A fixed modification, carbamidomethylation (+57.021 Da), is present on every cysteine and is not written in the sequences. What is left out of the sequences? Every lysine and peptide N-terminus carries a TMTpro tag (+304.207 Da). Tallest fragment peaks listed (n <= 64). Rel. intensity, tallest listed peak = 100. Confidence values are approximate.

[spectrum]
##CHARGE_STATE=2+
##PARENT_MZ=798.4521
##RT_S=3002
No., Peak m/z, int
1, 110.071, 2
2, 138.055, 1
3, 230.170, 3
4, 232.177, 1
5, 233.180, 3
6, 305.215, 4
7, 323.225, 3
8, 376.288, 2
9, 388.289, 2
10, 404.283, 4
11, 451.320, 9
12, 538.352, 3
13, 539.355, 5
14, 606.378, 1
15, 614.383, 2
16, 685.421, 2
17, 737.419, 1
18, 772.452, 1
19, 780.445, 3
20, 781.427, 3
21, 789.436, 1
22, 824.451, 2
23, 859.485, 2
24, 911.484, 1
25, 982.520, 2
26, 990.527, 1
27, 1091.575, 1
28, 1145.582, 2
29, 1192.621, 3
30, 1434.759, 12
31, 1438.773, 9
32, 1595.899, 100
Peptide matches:
1) VTTMSSAYK (prob. 0.99)
Elemental formula: C58[13C]14H120N12[15N]4O21S
Precursor mass error: +0.7 ppm
Share of listed intensity explained: 73%
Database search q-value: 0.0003
Organism: Rattus norvegicus
Measured neutral mass: 1594.890 Da
Residues whose order the peaks leave open: none
Assigned peaks: precursor = 1595.899 | y1 = 451.320 | whole tag = 305.215 | b1 = 404.283 | y8 = 1192.621 | y5 = 859.485 | y2 = 614.383 | b8 = 1145.582 | b7 = 982.520 | y3 = 685.421 | a1 = 376.288 | b5 = 824.451 | b6 = 911.484 | b3 = 606.378 | y4 = 772.452 | b4 = 737.419 | y6 = 990.527 | y7 = 1091.575

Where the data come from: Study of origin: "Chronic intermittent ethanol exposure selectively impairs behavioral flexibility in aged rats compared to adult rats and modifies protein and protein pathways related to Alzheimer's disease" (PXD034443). Sampled organism(s): Rattus norvegicus. Recorded for this sample: material: hippocampus; time: aged (70 weeks old at start); tmt mix: ethanol gavage and water gavage rats; fraction: 13. The digesting enzyme was trypsin. Note that the instrument was Q Exactive HF.